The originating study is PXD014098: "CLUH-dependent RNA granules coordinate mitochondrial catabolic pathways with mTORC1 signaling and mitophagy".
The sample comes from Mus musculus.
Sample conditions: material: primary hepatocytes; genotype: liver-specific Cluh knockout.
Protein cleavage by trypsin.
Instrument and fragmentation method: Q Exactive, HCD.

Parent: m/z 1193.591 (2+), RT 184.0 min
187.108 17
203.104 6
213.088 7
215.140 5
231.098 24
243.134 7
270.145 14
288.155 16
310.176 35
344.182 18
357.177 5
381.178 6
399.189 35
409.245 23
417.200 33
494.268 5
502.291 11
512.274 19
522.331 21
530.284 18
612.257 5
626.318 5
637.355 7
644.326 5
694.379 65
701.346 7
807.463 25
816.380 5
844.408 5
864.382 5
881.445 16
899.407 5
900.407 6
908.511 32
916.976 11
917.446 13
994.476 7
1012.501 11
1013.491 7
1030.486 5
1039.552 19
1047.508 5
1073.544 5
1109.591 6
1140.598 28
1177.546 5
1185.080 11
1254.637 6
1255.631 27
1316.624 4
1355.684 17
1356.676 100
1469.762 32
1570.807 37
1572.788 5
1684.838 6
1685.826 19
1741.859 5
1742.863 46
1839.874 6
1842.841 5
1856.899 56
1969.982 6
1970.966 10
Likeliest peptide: SVTELNGDTITN[Deamidated]TMTLGDIVYK (98%)
Monoisotopic mass: 2385.1621 Da | Intensity explained: 85% | Backbone bonds with an ion: 19 of 21 | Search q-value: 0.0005 | From protein: Fatty acid-binding protein, liver (Fabp1, P12710) | Neutral mass: 2385.167 Da | Residues whose order the peaks leave open: S1-V2, Y21-K22
Assignments:
- 187.108: b2
- 203.104: TE-CO internal
- 213.088: TE-H2O internal
- 215.140: TI internal
- 231.098: TE internal
- 243.134: EL internal
- 270.145: b3-H2O
- 288.155: b3
- 310.176: y2
- 344.182: TEL internal
- 357.177: ELN internal
- 399.189: b4-H2O
- 409.245: y3
- 417.200: b4
- 502.291: a5
- 512.274: b5-H2O
- 522.331: y4
- 530.284: b5
- 626.318: b6-H2O
- 637.355: y5
- 644.326: b6
- 694.379: y6
- 701.346: b7
- 807.463: y7
- 816.380: b8
- 899.407: b9-H2O
- 908.511: y8
- 1012.501: b10-H2O
- 1013.491: b10-NH3
- 1039.552: y9
- 1140.598: y10
- 1185.080: precursor-NH3²⁺
- 1255.631: y11
- 1356.676: y12
- 1469.762: y13
- 1570.807: y14
- 1685.826: y15
- 1742.863: y16
- 1839.874: y17-NH3
- 1856.899: y17
- 1969.982: y18